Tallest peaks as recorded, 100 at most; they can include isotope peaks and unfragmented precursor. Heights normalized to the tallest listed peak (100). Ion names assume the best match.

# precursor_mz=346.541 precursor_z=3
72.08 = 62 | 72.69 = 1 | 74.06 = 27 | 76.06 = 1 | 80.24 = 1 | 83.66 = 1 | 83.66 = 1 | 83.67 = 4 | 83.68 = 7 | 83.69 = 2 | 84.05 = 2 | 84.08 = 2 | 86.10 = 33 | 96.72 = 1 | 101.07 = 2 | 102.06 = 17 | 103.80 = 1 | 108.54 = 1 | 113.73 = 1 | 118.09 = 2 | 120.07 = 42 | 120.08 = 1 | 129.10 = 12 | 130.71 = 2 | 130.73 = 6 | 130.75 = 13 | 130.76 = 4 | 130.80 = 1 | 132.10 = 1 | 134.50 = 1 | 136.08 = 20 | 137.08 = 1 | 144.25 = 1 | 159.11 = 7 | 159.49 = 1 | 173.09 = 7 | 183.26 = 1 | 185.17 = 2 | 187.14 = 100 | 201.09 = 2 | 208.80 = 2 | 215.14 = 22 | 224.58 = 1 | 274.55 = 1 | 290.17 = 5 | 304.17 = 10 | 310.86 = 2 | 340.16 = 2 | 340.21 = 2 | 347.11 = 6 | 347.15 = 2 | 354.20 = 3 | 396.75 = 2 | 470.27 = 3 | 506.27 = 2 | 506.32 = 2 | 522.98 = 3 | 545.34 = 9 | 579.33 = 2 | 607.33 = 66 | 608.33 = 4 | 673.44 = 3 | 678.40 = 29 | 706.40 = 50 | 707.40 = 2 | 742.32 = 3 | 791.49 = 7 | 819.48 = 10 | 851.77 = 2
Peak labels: b5+ 607.33, imm. V 72.08, b6+ 706.40, y1+ 120.07, imm. L/I 86.10, a6+ 678.40, imm. T 74.06, y1-H2O+ 102.06, b7+ 819.48, b5++ 304.17, a7+ 791.49, a2+ 173.09, b5+ isotope 608.33, b4+ 470.27, int IRHV 506.32, a5+ 579.33, imm. E-H2O 84.05, b6+ isotope 707.40, b2+ 201.09
Sequence: AEIRHVLVT [0.98]
PTMs: none
Elemental formula: C46H80N14O13
Theoretical neutral mass: 1036.6029 Da
Share of listed intensity explained: 58%
Protein: Myosin light polypeptide 6 (MYL6, P60660)
Residues: 107-115
Neutral mass: 1036.601 Da

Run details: Organism: Homo sapiens. Conditions of this sample: material: lung tumor tissue; clinical group: non-small cell lung carcinoma; extract: MHC class I immunoprecipitation (W6/32), eluted peptides. Keep in mind that nobody digested this sample with a protease before measuring it. Acquisition instrument: orbitrap.